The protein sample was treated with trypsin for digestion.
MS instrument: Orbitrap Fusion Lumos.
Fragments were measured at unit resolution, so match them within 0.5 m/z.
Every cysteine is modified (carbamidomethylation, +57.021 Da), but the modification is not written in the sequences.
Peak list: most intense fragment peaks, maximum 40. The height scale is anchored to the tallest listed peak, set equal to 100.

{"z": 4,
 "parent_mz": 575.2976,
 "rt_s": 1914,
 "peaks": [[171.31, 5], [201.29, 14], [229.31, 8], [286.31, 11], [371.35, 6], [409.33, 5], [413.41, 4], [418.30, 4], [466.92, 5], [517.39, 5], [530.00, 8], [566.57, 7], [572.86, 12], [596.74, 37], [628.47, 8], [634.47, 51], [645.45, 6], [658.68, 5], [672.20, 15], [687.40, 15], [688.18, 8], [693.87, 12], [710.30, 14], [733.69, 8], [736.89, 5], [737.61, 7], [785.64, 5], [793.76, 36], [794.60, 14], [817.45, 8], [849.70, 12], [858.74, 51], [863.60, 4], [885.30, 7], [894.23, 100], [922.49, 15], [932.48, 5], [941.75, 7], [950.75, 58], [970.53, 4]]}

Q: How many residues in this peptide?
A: It contains 21 residues.

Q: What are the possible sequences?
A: VADILAENVGRLDDGDDLKNR
Conf.: 99%

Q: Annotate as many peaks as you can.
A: y5 = 645.45 | y7 = 817.45 | y7++ = 409.33 | y8 = 932.48 | y8++ = 466.92 | y12++ = 687.40 | y13++ = 736.89 | y14++ = 793.76 | y14+++ = 530.00 | y15++ = 858.74 | y15+++ = 572.86 | y16++ = 894.23 | y16+++ = 596.74 | y17++ = 950.75 | y17+++ = 634.47 | y19+++ = 710.30 | b2 = 171.31 | b3 = 286.31 | y15-H2O++ = 849.70 | a4 = 371.35